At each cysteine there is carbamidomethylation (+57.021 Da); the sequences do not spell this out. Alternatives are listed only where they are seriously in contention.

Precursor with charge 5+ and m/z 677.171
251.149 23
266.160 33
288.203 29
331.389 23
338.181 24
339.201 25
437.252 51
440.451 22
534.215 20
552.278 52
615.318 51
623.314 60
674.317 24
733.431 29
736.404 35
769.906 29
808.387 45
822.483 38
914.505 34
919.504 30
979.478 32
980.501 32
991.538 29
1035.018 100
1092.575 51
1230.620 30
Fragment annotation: 338.181 is y2+ +YR, 437.252 is y3+ +V, 552.278 is y4+ +D, 623.314 is y5+ +A, 736.404 is y6+ +L, 979.478 is y8+ +DQ, 1092.575 is y9+ +L, 615.318 is y10++ +H, 808.387 is y14++, 1035.018 is y19++, 822.483 is b8+, 251.149 is internal IH, 266.160 is internal HK, 339.201 is internal PQL
Rank 1: GKPQLANLLIHKPGSLVDEAAHLDQLADVYR - 0.90
Mods: none; Theoretical neutral mass: 3380.8205 Da; Explained intensity: 65%; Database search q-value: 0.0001; Species: Cupriavidus metallidurans

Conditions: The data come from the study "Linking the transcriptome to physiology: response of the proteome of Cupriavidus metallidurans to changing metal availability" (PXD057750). Organism: Cupriavidus metallidurans CH34. The sample: medium: Tris-buffered mineral salt medium with sodium gluconate. Protease: trypsin. For these measurements the instrument was Orbitrap Exploris 480 and fragmentation was done by HCD.